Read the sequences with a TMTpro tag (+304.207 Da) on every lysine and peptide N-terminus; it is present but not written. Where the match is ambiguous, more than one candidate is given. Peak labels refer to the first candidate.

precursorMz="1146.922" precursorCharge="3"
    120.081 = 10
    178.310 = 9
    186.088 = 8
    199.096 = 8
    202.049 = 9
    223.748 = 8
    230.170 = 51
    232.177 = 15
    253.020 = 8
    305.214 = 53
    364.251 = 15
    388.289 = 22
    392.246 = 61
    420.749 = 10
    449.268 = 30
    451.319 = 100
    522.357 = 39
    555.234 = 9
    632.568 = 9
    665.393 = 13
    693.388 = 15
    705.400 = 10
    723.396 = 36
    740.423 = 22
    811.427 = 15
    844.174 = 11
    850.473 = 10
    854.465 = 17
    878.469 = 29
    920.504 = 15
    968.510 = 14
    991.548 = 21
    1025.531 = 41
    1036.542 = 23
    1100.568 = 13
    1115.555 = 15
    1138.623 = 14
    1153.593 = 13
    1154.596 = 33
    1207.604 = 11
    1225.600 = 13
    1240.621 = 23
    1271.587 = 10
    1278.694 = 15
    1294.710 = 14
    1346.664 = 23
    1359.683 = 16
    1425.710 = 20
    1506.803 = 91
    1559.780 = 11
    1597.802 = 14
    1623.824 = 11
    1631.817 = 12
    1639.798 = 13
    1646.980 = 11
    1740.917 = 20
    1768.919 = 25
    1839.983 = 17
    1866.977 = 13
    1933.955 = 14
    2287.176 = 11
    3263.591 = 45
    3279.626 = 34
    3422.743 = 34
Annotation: 451.319: y1 +K; 522.357: y2 +A; 740.423: y3 +W[+31.9898]; 854.465: y4 +N; 968.510: y5 +N; 1025.531: y6 +G; 1153.593: y8 +GA; 1240.621: y9 +S; 1425.710: y11 +GQ; 392.246: b1 +S; 449.268: b2 +G; 693.388: b4 +PF; 878.469: b6 +GQ; 991.548: b7 +I; 1138.623: b8 +F; 1294.710: b9 +R; 1506.803: b11 +PD; 1866.977: b14 +NFV; 1207.604: b20^2; 723.396: y3-NH3; 364.251: a1; 665.393: a4; 850.473: a6; 186.088: internal GQ; 120.081: immonium F; 305.214: tag ion
Proposed sequence: SGPFGQIFRPDNFVFGQSGAGNNW[+31.9898]AK (fairly high)
PTMs: dioxidation on W24
Molecular formula: C144[13C]14H230N38[15N]4O44
Explained intensity: 53%
Backbone bonds with an ion: 18 of 25

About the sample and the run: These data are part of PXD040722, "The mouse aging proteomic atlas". Sample species: Mus musculus. Experimental condition: strain: C57BL/6J; genotype: wild type; mixed in run: ages 6, 15, 24 and 30 months. The protease here was trypsin. Spectra were acquired on Orbitrap Fusion Lumos.